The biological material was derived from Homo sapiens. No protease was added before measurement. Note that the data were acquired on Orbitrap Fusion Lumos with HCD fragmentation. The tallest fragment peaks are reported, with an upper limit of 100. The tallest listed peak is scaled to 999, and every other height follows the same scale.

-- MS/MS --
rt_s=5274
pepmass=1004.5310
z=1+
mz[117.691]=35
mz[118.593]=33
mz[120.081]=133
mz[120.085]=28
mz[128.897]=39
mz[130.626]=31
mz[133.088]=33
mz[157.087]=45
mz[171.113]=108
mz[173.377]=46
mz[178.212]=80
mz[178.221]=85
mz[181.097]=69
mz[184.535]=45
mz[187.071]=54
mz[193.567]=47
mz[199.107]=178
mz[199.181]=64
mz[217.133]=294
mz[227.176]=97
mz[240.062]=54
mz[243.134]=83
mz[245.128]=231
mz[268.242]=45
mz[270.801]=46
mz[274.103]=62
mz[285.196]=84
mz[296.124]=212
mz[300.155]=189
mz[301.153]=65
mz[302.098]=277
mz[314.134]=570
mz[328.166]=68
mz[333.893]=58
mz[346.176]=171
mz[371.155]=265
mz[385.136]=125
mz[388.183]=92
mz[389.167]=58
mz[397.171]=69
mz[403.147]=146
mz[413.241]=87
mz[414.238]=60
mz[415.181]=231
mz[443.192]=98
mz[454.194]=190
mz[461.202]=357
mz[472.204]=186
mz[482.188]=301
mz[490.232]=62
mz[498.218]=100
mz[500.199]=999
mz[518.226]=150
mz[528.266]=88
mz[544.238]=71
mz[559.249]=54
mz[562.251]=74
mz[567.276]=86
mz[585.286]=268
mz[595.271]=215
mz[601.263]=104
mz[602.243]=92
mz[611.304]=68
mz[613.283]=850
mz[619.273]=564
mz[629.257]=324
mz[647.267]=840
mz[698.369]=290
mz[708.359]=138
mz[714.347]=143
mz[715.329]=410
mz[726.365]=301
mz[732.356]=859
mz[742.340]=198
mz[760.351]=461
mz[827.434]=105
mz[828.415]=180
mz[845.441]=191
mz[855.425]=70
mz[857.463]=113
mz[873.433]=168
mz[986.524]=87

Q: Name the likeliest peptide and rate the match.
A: FPTDGELLL
How sure: 0.99

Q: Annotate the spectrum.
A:
* 500.199 = int PTDGE
* 732.356 = a(7)
* 613.283 = int PTDGEL
* 647.267 = b(6)
* 314.134 = int PTD
* 619.273 = a(6)
* 760.351 = b(7)
* 461.202 = b(4)
* 629.257 = b(6)-H2O
* 217.133 = a(2)
* 302.098 = int DGE
* 371.155 = int PTDG
* 245.128 = b(2)
* 415.181 = int DGEL
* 296.124 = int PTD-H2O
* 742.340 = b(7)-H2O
* 845.441 = a(8)
* 300.155 = int GEL
* 346.176 = b(3)
* 873.433 = b(8)
* 518.226 = b(5)
* 403.147 = int TDGE
* 120.081 = imm(F)
* 857.463 = y(8)
* 443.192 = b(4)-H2O
* 227.176 = y(2)-H2O
* 413.241 = int GELL
* 986.524 = prec-H2O
* 855.425 = b(8)-H2O
* 274.103 = int TDG
* 490.232 = a(5)

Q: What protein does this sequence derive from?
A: 17-beta-hydroxysteroid dehydrogenase type 2 (HSD17B2, P37059), residues 173 to 181.

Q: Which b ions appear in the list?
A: b2, b3, b4, b5, b6, b7 and b8.

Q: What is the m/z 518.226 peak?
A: m/z 518.226: b(5), the first 5 residues (FPTDG), charge 1+.